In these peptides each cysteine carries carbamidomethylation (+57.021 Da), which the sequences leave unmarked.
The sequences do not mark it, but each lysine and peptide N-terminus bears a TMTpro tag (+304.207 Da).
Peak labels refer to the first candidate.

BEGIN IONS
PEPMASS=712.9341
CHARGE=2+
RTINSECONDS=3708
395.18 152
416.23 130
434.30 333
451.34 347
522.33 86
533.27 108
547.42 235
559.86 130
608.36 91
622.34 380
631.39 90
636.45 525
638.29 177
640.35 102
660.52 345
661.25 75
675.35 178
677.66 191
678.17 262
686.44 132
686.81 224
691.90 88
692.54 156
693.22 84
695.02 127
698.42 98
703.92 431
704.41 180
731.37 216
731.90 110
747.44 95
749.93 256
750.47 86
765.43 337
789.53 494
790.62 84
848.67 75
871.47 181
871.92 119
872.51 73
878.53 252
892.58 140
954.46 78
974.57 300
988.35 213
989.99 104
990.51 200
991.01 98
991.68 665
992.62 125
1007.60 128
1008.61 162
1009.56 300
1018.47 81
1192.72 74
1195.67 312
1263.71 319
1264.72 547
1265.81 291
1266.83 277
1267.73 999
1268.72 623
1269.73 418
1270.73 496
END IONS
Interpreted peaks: 451.34 -> y1+ +K, 636.45 -> y3+ +GQ, 765.43 -> y4+ +E, 878.53 -> y5+ +L, 991.68 -> y6+ +L, 434.30 -> b1+ +E, 547.42 -> b2+ +L, 660.52 -> b3+ +L, 789.53 -> b4+ +E, 974.57 -> b6+ +GQ, 747.44 -> y4-H2O+, 703.92 -> p-H2O++, 790.62 -> b4+ 13C, 992.62 -> y6+ 13C
Peptide matches:
- ELLEGQK (prob. 0.98)
Error: +0.3 ppm | Bonds covered: 5 of 6 | Protein match: Cold shock protein (KY5_1988c, A0A291Q671) | Protein's organism: Streptomyces formicae

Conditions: The material is from Streptomyces formicae. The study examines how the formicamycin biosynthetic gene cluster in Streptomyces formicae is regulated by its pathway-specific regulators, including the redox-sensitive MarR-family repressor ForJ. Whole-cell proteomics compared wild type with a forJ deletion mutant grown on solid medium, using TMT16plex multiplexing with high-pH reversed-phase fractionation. Conditions of this sample: material: whole-cell biomass; medium: SFM agar; time: 5 days growth. Proteolytic enzyme: trypsin. These are CID spectra acquired on Orbitrap Eclipse. Fragments were measured at unit resolution, so match them within 0.5 m/z.